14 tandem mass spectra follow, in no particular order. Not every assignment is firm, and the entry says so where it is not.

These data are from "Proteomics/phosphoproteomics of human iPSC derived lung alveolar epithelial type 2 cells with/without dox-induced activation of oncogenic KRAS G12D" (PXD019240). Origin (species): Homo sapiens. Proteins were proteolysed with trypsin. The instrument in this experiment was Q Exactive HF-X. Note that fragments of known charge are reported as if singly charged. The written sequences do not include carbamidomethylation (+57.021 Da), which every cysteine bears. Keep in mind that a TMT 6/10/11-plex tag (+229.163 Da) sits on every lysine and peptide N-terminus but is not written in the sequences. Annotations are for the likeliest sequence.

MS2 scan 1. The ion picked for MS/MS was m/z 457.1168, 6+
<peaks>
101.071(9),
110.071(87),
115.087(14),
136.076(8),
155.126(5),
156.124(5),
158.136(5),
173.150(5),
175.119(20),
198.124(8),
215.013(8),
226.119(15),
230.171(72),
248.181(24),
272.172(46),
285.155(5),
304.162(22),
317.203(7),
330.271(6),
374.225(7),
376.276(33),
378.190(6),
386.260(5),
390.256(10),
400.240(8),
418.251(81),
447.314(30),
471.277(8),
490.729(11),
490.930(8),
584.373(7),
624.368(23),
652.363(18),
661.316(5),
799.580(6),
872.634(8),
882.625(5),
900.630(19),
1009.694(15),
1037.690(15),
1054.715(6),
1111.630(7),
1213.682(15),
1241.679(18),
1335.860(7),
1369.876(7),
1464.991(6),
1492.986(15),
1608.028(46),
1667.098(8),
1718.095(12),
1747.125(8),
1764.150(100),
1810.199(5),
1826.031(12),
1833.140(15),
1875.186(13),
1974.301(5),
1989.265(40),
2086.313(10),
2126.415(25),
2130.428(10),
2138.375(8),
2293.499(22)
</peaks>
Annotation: y1 (175.12), y2 (272.17), y8 (1667.10), y9 (1764.15), y11 (1989.27), y12 (2086.31), b1 (317.20), b2 (418.25), b4 (652.36), y9-NH3 (1747.13), y10-NH3 (1875.19), b2-H2O (400.24), a2 (390.26), a4 (624.37), internal PQ-CO (198.12), internal PQ (226.12), immonium Q (101.07), immonium H (110.07), tag ion (230.17)
Assignment: STPHPPQPPKKPKEPR
Match probability: 0.99
Cleavages seen: 8 of 15
Stretches of unproven order: P3-H4, P6-Q7, P9-E14

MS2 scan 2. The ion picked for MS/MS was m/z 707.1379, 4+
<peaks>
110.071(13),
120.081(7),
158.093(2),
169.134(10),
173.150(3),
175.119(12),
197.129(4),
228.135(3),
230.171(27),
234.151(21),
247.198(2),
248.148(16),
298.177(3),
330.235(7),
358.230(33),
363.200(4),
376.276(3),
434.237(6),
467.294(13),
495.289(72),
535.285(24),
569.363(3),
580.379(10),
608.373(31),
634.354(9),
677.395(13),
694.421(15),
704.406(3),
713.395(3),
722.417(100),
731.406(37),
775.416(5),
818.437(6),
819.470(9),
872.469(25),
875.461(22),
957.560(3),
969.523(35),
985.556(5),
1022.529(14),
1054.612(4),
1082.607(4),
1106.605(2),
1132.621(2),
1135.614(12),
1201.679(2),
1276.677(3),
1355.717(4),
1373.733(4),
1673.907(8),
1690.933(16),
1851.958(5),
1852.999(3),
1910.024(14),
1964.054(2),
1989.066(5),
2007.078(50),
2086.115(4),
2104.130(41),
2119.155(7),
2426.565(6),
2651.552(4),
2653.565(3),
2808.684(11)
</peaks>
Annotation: y1 (175.12), y3 (363.20), y4 (434.24), y5 (535.29), y6 (634.35), y7 (731.41), y8 (818.44), y9 (875.46), y10 (1022.53), y11 (1135.61), y16 (1853.00), y17 (1910.02), y18 (2007.08), y19 (2104.13), b1 (358.23), b2 (495.29), b2^2+ (248.15), b3 (608.37), b4 (722.42), b5 (819.47), b9^2+ (694.42), b12 (1690.93), y1-NH3 (158.09), y7-H2O (713.40), y18-H2O (1989.07), y19-H2O (2086.12), b4-H2O (704.41), b12-NH3 (1673.91), a1 (330.24), a2 (467.29), a3 (580.38), internal PV-CO (169.13), internal PV (197.13), internal LN (228.14), internal PVT (298.18), internal PGGK (569.36), immonium H (110.07), immonium F (120.08), tag ion (230.17)
Assignment: QHLNPPGGKTSDIFGSPVTATSR
Match probability: 0.99
Cleavages seen: 18 of 22
Stretches of unproven order: G8-K9, T10-D12, T21-S22

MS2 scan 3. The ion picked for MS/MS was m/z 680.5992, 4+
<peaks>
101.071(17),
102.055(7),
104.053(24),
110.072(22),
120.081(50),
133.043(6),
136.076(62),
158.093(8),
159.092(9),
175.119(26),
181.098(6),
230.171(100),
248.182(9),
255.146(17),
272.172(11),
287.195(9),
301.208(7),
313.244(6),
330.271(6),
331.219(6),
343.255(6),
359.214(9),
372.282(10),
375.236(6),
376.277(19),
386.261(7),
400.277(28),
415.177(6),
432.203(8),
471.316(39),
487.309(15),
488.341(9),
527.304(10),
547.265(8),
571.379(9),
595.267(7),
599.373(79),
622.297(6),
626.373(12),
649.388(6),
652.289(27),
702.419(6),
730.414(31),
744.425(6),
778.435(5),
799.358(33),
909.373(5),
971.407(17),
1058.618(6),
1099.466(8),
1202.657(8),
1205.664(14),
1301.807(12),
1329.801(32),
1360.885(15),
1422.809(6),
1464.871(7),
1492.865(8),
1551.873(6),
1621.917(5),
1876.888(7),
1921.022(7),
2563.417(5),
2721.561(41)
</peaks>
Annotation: y1 (175.12), y2 (272.17), y3 (432.20), y4 (595.27), y5 (652.29), y6 (799.36), y8 (971.41), y9 (1099.47), y13 (1876.89), b1 (287.20), b2 (400.28), b3 (471.32), b4 (599.37), b5 (730.41), b8 (1329.80), b9 (1492.87), b13 (1921.02), y1-NH3 (158.09), y2-NH3 (255.15), y3-NH3 (415.18), a2 (372.28), a4 (571.38), a5 (702.42), a8 (1301.81), a9 (1464.87), internal EK (487.31), internal KYQ (649.39), internal EKYQ (778.44), immonium Q (101.07), immonium E (102.06), immonium M (104.05), immonium F (120.08), immonium C(cam) (133.04), immonium Y (136.08), tag ion (230.17)
Assignment: GIAQMLEKYQQGDFGYCPR
Match probability: 0.99
Cleavages seen: 16 of 18
Stretches of unproven order: E7-K8, G12-D13

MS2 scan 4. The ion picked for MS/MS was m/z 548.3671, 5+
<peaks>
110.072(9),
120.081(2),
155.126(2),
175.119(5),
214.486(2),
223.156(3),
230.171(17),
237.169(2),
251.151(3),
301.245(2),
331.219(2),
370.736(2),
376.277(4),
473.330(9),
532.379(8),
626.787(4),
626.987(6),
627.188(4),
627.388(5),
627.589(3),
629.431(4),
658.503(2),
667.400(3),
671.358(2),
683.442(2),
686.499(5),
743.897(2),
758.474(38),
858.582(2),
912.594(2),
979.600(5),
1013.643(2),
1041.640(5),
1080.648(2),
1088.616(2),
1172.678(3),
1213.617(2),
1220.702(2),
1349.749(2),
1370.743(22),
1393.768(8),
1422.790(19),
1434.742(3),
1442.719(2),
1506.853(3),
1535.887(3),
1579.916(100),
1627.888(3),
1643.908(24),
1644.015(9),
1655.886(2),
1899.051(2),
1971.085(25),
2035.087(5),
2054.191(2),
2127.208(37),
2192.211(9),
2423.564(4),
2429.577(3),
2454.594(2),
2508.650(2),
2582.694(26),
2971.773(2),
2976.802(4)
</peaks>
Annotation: y1 (376.28), y2 (473.33), y2^2+ (237.17), immonium F (120.08), tag ion (230.17)
Assignment: AFIPPKEKPIVKPK
Match probability: 0.60
Could also be: something else (prob. 0.40)

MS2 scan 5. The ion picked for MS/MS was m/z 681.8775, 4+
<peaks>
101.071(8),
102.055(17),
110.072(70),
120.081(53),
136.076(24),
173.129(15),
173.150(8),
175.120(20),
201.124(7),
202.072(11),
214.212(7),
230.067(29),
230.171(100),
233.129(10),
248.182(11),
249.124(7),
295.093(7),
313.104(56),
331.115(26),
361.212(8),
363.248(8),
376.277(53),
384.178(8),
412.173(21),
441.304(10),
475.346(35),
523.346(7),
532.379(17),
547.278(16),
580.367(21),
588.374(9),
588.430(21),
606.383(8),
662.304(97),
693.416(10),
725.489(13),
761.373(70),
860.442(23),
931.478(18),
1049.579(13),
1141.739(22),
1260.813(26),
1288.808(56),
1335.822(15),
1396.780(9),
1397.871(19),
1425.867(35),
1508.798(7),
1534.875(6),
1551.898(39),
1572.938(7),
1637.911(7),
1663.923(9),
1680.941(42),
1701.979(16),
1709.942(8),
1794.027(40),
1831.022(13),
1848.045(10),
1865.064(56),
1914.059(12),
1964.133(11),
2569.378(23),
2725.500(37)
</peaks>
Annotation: y1 (175.12), y2 (532.38), y7 (1335.82), y9 (1551.90), y10 (1680.94), y11 (1794.03), y12 (1865.06), y13 (1964.13), b1 (361.21), b3 (547.28), b4 (662.30), b5 (761.37), b6 (860.44), b7 (931.48), y9-NH3 (1534.88), y10-NH3 (1663.92), y12-NH3 (1848.05), immonium E (102.06), tag ion (230.17)
Assignment: MADDVVAIESEVKSMEKR
Match probability: 0.99
Cleavages seen: 11 of 17
Stretches of unproven order: A2-D3, S10-E11, V12-E16

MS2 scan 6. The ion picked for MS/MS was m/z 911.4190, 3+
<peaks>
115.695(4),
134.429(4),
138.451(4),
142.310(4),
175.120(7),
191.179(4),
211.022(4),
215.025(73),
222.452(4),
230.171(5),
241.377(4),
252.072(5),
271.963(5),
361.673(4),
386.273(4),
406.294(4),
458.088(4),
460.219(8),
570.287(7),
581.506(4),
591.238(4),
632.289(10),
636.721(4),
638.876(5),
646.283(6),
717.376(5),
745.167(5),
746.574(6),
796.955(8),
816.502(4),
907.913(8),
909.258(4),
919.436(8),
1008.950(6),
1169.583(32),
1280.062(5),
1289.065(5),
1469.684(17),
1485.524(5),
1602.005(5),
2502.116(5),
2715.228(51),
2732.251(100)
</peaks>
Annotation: y1 (175.12), y8 (1169.58), y11 (1469.68), b1 (386.27), b4 (717.38), b6 (919.44), b6^2+ (460.22), b9^2+ (632.29), parent (2732.25), tag ion (230.17)
Assignment: RDTDSDTQDANDSSCKSSER
Match probability: 0.90
Cleavages seen: 6 of 19
Stretches of unproven order: D2-D4, S5-D6, T7-D9, A10-D12, S13-E19

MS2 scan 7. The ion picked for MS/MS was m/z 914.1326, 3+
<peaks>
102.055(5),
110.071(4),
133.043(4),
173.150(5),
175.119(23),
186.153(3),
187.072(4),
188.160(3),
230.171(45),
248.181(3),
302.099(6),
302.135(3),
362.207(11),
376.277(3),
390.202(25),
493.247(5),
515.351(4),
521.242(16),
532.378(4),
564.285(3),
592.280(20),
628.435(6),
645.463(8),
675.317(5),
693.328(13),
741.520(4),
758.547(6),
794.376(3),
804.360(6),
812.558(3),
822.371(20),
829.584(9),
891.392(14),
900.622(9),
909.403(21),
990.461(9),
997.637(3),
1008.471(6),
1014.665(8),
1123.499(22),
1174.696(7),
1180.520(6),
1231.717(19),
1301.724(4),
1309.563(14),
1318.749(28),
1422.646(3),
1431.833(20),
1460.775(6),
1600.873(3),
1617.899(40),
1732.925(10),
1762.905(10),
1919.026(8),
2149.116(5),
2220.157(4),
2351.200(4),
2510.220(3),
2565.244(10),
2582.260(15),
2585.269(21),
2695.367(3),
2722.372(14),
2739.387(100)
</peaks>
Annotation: y1 (175.12), y2 (532.38), y3 (645.46), y4 (758.55), y5 (829.58), y6 (900.62), y7 (1014.67), y8 (1174.70), y9 (1231.72), y10 (1318.75), y11 (1431.83), y13 (1617.90), y14 (1732.93), y16 (1919.03), y18 (2149.12), y19 (2220.16), y20 (2351.20), b1 (390.20), b2 (521.24), b3 (592.28), b4 (693.33), b5 (822.37), b6 (909.40), b7 (1008.47), b8 (1123.50), b9 (1180.52), b10 (1309.56), b11 (1422.65), y2-NH3 (515.35), y3-NH3 (628.44), y4-NH3 (741.52), y5-NH3 (812.56), y7-NH3 (997.64), y10-NH3 (1301.72), y13-NH3 (1600.87), b4-H2O (675.32), b5-H2O (804.36), b6-H2O (891.39), b7-H2O (990.46), a1 (362.21), a2 (493.25), a3 (564.29), a5 (794.38), internal GE (187.07), internal DGE (302.10), internal ATE (302.14), immonium E (102.06), immonium C(cam) (133.04), tag ion (230.17)
Assignment: CMATESVDGELSGCNAAILKR
Match probability: 0.99
Cleavages seen: 20 of 20
Stretches of unproven order: none

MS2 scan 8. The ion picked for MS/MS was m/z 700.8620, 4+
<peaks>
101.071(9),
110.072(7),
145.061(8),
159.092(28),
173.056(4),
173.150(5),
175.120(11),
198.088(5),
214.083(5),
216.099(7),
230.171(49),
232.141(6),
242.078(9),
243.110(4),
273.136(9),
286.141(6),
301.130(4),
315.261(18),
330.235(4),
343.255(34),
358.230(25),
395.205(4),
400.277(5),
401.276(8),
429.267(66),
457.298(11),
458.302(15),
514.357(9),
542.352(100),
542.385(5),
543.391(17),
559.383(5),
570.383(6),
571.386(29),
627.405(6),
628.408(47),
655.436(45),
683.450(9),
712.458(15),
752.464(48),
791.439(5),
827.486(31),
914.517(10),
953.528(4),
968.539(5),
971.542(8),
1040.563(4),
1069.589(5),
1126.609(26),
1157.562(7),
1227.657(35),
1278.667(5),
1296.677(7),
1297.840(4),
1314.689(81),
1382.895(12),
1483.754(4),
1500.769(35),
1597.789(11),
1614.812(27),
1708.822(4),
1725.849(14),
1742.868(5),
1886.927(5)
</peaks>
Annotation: y1 (175.12), y2 (232.14), y3 (395.21), y4 (752.46), y6 (968.54), y7 (1069.59), y8 (1126.61), y9 (1227.66), y10 (1314.69), y11 (1500.77), y12 (1614.81), y13 (1742.87), y15 (1886.93), b1 (358.23), b2 (429.27), b3 (542.35), b4 (655.44), b5 (712.46), b6 (827.49), b7 (914.52), b8 (971.54), y10-H2O (1296.68), y11-NH3 (1483.75), y12-NH3 (1597.79), y13-NH3 (1725.85), b8-H2O (953.53), b9-H2O (1040.56), a1 (330.24), a2 (401.28), a3 (514.36), internal SG (145.06), internal GD (173.06), internal SQ-H2O (198.09), internal SQ (216.10), internal QN (243.11), internal NW-CO (273.14), internal LGD (286.14), internal NW (301.13), immonium Q (101.07), immonium W (159.09), tag ion (230.17)
Assignment: QALLGDSGSQNWSTGTTDKYGR
Match probability: 0.99
Cleavages seen: 20 of 21
Stretches of unproven order: T17-D18

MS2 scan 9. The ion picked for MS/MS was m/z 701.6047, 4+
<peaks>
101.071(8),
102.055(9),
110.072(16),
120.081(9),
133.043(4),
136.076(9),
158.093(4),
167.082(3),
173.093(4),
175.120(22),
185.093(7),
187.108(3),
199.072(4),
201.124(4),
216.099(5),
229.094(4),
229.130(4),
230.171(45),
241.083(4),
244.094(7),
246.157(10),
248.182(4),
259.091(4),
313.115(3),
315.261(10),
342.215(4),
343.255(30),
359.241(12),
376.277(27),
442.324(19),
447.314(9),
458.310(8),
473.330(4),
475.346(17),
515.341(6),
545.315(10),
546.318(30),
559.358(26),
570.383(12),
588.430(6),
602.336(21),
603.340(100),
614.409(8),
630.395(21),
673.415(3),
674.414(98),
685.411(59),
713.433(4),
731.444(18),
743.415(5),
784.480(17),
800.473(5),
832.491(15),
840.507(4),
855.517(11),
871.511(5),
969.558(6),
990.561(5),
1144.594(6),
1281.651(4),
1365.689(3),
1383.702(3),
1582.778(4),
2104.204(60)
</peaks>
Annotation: y1 (376.28), y2 (475.35), y3 (588.43), b5 (743.42), b9 (1144.59), b10 (1281.65), b13 (1582.78), a3 (515.34), immonium Q (101.07), immonium E (102.06), immonium H (110.07), immonium C(cam) (133.04), tag ion (230.17)
Assignment: ELAEAMAAQHTAESECEQLVK
Match probability: 0.90
Cleavages seen: 7 of 20
Stretches of unproven order: E1-A5, M6-Q9, T11-E13, S14-Q18

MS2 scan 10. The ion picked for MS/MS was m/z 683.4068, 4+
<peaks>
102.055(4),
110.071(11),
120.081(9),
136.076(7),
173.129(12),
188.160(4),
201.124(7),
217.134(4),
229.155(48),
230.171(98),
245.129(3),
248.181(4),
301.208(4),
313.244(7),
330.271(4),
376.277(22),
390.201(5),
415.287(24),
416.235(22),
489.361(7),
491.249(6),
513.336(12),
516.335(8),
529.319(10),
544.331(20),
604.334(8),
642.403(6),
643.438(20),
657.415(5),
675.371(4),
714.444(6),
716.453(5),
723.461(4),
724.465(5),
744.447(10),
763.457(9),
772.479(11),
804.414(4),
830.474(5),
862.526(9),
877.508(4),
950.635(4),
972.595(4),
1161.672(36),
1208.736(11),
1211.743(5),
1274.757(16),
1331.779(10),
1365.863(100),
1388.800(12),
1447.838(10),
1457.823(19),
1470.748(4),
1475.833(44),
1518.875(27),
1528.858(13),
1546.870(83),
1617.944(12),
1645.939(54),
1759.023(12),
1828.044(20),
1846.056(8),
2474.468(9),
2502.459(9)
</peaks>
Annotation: y2 (229.16), y4 (643.44), y5 (772.48), y7 (972.60), b1 (390.20), b2 (491.25), b3 (604.33), b4 (675.37), b5 (804.41), b6 (1161.67), b7 (1274.76), b8 (1331.78), b9 (1388.80), b10 (1475.83), b11 (1546.87), b12 (1645.94), b13 (1759.02), b14 (1846.06), b18 (2502.46), b10-H2O (1457.82), b11-H2O (1528.86), b14-H2O (1828.04), a10 (1447.84), a11 (1518.88), a12 (1617.94), a18 (2474.47), internal IS-CO (173.13), internal IS (201.12), internal GK (415.29), internal EGK (544.33), internal EKLG (657.42), immonium E (102.06), tag ion (230.17)
Assignment: CTLAEKLGGSAVISLEGKPL
Match probability: 0.99
Cleavages seen: 17 of 19
Stretches of unproven order: G17-K18, P19-L20

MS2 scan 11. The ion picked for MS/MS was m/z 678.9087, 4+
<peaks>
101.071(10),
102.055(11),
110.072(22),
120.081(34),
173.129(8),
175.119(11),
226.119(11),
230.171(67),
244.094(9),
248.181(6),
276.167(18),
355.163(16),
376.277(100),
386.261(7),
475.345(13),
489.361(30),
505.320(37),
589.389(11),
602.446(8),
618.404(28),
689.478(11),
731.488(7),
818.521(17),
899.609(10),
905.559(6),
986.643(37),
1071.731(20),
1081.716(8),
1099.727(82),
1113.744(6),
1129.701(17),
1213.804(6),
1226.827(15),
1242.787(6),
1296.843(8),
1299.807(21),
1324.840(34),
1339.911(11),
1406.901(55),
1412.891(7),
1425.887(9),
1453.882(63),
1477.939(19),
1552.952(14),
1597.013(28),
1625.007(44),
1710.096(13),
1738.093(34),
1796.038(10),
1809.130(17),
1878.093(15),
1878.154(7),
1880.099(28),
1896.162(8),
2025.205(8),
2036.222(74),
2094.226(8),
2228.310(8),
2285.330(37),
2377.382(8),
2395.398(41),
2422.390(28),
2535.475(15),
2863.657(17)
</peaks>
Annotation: y1 (376.28), y2 (505.32), y3 (618.40), y4 (731.49), y5 (818.52), b4 (899.61), b5 (986.64), b6 (1099.73), b8 (1324.84), b9 (1453.88), b10 (1552.95), b12 (1796.04), b6-H2O (1081.72), b13-NH3 (1878.09), a6 (1071.73), a8 (1296.84), a9 (1425.89), internal PQE (355.16), immonium Q (101.07), immonium E (102.06), tag ion (230.17)
Assignment: QKIASLPQEVQDVSLLEK
Match probability: 0.99
Cleavages seen: 12 of 17
Stretches of unproven order: Q1-A4, P7-Q8, Q11-D12

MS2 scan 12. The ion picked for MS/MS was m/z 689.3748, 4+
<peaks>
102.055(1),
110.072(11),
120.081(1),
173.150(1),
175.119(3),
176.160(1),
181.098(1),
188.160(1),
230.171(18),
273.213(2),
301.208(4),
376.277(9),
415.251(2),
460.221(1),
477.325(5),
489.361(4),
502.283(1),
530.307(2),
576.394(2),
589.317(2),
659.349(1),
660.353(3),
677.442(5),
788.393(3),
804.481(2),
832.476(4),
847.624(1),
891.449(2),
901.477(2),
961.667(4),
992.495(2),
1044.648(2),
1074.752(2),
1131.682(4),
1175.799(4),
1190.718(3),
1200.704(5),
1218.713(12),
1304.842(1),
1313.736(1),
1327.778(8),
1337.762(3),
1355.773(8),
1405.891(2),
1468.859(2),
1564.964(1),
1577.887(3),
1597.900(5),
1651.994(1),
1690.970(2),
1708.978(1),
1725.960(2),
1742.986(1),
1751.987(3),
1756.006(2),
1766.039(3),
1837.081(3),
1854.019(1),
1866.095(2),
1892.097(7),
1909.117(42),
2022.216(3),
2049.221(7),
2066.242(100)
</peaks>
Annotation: y1 (175.12), y5 (530.31), y6 (659.35), y7 (788.39), y8 (901.48), b5 (1044.65), b6 (1131.68), b7 (1218.71), b8 (1355.77), b9 (1468.86), b10 (1597.90), b11 (1725.96), b12 (1854.02), b7-H2O (1200.70), b8-H2O (1337.76), a7 (1190.72), a8 (1327.78), immonium E (102.06), immonium H (110.07), tag ion (230.17)
Assignment: KQVTESSHLEQQLEEANAVR
Match probability: 0.99
Cleavages seen: 12 of 19
Stretches of unproven order: K1-E5, A16-V19

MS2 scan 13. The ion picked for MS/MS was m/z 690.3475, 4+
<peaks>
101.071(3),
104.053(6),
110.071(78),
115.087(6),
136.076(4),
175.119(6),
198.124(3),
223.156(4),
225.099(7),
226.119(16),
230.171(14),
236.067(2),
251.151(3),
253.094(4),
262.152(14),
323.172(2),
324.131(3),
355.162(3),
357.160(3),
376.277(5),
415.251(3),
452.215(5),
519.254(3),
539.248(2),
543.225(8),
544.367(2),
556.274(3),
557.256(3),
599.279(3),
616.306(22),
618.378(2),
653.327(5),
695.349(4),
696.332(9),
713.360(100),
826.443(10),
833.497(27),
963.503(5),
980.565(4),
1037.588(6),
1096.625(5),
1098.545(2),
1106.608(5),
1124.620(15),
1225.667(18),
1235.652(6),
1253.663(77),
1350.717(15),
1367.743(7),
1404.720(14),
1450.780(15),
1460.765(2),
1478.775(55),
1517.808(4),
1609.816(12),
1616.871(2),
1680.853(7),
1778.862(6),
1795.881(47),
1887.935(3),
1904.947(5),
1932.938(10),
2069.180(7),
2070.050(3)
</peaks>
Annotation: y1 (175.12), y2 (262.15), y4 (519.25), y5 (616.31), y6 (713.36), y7 (826.44), y8 (963.50), b3 (833.50), b4 (980.57), b5 (1037.59), b6 (1124.62), b7 (1253.66), b8 (1350.72), b9 (1478.78), b10 (1609.82), b11 (1680.85), b12 (1795.88), b13 (1932.94), y5-NH3 (599.28), y6-H2O (695.35), y6-NH3 (696.33), b6-H2O (1106.61), b7-H2O (1235.65), b9-H2O (1460.77), b12-NH3 (1778.86), a6 (1096.63), a7 (1225.67), a9 (1450.78), a13 (1904.95), internal PQ-CO (198.12), internal HL-CO (223.16), internal DH-CO (225.10), internal PQ (226.12), internal HL (251.15), internal DH (253.09), internal PPQ (323.17), internal ADH (324.13), internal EPQ (355.16), internal PQM (357.16), internal PPQE (452.22), internal PPQES (539.25), internal PQMAD (543.23), immonium Q (101.07), immonium M (104.05), immonium H (110.07), tag ion (230.17)
Assignment: MKDFGSEPQMADHLPPQESR
Match probability: 0.99
Cleavages seen: 16 of 19
Stretches of unproven order: M1-D3, Q17-E18

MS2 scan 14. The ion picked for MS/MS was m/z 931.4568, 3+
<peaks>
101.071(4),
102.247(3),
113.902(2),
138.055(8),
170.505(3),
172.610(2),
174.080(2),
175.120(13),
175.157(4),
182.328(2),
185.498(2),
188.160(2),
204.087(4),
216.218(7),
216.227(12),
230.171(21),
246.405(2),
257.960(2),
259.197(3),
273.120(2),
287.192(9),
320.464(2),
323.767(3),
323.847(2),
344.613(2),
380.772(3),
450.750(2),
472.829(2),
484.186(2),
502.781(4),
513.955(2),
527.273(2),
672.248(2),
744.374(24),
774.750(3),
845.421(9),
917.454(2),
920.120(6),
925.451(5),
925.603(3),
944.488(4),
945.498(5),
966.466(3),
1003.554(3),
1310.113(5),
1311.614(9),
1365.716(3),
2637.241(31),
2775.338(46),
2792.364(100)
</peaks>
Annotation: y1 (175.12), y7 (1003.55), b1 (287.19), b6 (744.37), b7 (845.42), b8 (944.49), a1 (259.20), parent-H2O^3+ (925.45), parent (2792.36), immonium Q (101.07), tag ion (230.17), b8 13C (945.50)
Assignment: GPSGTDTVSGQSNSGNNGNNGKER
Match probability: 0.90
Cleavages seen: 6 of 23
Stretches of unproven order: P2-D6, S9-N17, G18-E23